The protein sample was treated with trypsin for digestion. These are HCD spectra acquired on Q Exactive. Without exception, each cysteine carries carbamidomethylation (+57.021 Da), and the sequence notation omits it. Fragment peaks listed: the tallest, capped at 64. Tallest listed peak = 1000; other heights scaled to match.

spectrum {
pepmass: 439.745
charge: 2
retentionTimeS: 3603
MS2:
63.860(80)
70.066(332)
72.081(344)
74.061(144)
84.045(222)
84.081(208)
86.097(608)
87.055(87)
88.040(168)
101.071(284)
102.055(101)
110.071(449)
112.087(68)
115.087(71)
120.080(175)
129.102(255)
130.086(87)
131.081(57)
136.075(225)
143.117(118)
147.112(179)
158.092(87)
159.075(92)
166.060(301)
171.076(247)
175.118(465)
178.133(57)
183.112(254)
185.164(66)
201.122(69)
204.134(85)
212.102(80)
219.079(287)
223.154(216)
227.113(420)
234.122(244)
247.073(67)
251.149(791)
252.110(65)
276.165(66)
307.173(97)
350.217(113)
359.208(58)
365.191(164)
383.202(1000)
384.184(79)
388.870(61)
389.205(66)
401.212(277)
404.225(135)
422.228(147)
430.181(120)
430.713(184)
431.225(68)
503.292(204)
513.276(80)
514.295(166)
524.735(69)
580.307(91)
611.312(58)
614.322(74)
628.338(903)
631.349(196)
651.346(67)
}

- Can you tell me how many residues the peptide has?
  Number of residues: 7.

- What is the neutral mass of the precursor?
  877.475 Da, calculated as (m/z − 1.00728) × 2.

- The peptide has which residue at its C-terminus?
  Arginine (R)

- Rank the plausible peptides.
  1. LHNIPER - near certain, 99%

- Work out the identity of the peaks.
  {"70.066": "imm(P)", "84.045": "imm(E-18)", "86.097": "imm(L/I)", "87.055": "imm(N)", "102.055": "imm(E)", "110.071": "imm(H)", "112.087": "imm(R-17)", "158.092": "y1-17", "175.118": "y1", "223.154": "a2", "251.149": "b2", "252.110": "int(HN)", "365.191": "b3", "383.202": "y6^2+", "384.184": "y3-17", "401.212": "y3", "514.295": "y4", "611.312": "y5-17", "628.338": "y5"}